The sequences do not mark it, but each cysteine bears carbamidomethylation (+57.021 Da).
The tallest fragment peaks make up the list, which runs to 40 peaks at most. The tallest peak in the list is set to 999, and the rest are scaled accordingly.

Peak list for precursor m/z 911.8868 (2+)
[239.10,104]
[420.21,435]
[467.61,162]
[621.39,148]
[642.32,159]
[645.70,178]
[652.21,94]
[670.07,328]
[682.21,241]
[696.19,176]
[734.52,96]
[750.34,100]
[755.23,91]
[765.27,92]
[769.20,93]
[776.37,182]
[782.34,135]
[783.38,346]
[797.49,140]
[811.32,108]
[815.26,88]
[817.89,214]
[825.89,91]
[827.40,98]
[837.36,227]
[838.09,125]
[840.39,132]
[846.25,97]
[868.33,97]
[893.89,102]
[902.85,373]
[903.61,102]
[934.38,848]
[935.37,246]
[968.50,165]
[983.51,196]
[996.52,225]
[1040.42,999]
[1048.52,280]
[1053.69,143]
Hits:
- STAGDTHLGGEDFDNRM 99%
PTMs: none | Error: +0.1 ppm | Share of listed intensity explained: 50% | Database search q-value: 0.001 | Precursor neutral mass: 1821.759 Da | Specificity: one end was not made by the enzyme | Order not shown by the fragments: G4-T6, G10-E11, F13-D14, N15-M17
Assigned peaks:
- y3, 420.21
- a7, 642.32
- y11^2, 645.70
- b7-18, 652.21
- b7, 670.07
- y5, 682.21
- b8-18, 765.27
- y14^2, 782.34
- b8, 783.38
- y6, 797.49
- y15^2, 817.89
- b9, 840.39
- y16^2, 868.33
- parent-18^2, 902.85
- y8, 983.51
- y9, 1040.42

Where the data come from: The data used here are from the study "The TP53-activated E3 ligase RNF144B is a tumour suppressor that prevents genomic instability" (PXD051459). The sample was prepared from Mus musculus. The peptides come from proteins digested with trypsin. Recorded with HCD fragmentation (instrument: Orbitrap Eclipse). Low-resolution MS/MS; allow 0.5 m/z on fragment masses.